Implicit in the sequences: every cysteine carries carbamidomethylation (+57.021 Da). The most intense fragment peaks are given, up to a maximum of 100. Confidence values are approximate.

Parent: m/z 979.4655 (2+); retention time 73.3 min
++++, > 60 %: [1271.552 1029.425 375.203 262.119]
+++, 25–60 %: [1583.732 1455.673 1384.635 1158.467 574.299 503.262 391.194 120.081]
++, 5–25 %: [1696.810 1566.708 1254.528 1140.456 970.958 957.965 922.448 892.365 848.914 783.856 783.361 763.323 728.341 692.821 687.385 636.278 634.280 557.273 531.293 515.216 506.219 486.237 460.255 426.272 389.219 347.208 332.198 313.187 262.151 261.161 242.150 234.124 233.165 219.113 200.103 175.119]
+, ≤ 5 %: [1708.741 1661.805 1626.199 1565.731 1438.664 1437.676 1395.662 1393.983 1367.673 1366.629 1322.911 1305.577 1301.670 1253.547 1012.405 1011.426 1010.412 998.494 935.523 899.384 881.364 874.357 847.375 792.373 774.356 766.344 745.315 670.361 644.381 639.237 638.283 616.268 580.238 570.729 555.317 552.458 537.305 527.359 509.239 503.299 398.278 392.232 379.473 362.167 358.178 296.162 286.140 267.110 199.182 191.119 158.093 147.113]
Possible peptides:
- (+43.01)-AFLQAILEHEEQDESR (prob. 99%)
PTMs: carbamylation on the N-terminus; Monoisotopic mass: 1956.9177 Da; Matched intensity: 88%; Source protein: SWI/SNF-related matrix-associated actin-dependent regulator of chromatin subfamily A member 4 (SMARCA4, P51532); Order not shown by the fragments: none
Interpreted peaks: immonium F 120.081, y1-NH3 158.093, y1 175.119, int. QA 200.103, int. FL-CO 233.165, a2 234.124, int. LQ 242.150, int. FL 261.161, b2 262.119, y2 262.151, int. EH 267.110, int. LQA 313.187, a3 347.208, b3 375.203, int. FLQ 389.219, y3 391.194, int. LQAI 426.272, int. FLQA 460.255, b4-NH3 486.237, b4 503.262, y4 506.219, int. LEHE 509.239, y8++ 515.216, b5-NH3 557.273, y9-H2O++ 570.729, b5 574.299, y5-H2O 616.268, y5 634.280, y10++ 636.278, b6-NH3 670.361, b6 687.385, y11++ 692.821, y12++ 728.341, y6-H2O 745.315, y6 763.323, y13-H2O++ 783.361, y13-NH3++ 783.856, y13++ 792.373, y14++ 848.914, y7-H2O 874.357, y7 892.365, y15++ 922.448, p-NH3++ 970.958, y8-NH3 1012.405, y8 1029.425, y9-H2O 1140.456, y9 1158.467, y10-H2O 1253.547, y10-NH3 1254.528, y10 1271.552, y11-H2O 1366.629, y11 1384.635, y12 1455.673, y13-H2O 1565.731, y13-NH3 1566.708, y13 1583.732

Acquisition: Sample: Homo sapiens. Sample details: clinical group: histologically normal; time: adult; material: CD4+ T cells; extract: basic reversed-phase peptide fractionation; method: basic reversed-phase fractionation, LTQ Orbitrap Elite; fraction: 24. The digesting enzyme was trypsin. The peptide ions were fragmented by HCD.